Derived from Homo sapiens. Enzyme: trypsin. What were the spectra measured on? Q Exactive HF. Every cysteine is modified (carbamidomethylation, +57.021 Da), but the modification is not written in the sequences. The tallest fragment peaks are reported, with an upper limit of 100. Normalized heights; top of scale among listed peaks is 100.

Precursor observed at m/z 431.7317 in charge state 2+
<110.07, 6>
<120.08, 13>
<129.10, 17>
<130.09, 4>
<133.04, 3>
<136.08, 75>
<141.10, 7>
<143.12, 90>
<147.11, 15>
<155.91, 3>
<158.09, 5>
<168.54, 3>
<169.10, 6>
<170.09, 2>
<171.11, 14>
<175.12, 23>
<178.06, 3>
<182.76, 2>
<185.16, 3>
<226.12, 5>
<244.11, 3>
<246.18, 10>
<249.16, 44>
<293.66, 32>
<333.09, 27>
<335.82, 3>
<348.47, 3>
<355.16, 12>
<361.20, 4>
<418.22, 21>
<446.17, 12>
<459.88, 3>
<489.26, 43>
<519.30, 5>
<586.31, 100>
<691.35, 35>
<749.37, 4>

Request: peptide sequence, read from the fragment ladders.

Taking the precursor at m/z 431.7317 with its charge of 2+, we get a neutral mass of 861.449 Da.

y series, read from the C-terminus, starting from water plus a proton (19.018):
y1 175.12: +156.10 = R
y2 361.20: +186.08 = W
y(n) 489.26: +128.06 = tentatively Q, or A + G, order unknown
y(n) 586.31: +97.05 = P
y(n) 749.37: +163.06 = Y
What remains between the final y ion and the whole peptide (MH+)? 113.09 = L/I

These steps get as far as LYP{128.06}WR, leaving the gaps open. Any L could be I.

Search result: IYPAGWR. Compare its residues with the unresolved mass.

AG weighs 128.059, for the gap of 128.06.
Total: 861.450 Da calculated, 861.449 Da from the precursor.

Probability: 0.99
Peak annotations: y1 at 175.12; y2 at 361.20; y4 at 489.26; y5 at 586.31; y5++ at 293.66; y6 at 749.37; y1-NH3 at 158.09; a2 at 249.16; internal-PA-CO at 141.10; internal-PA at 169.10; internal-PAG at 226.12; internal-GW at 244.11; Y immonium at 136.08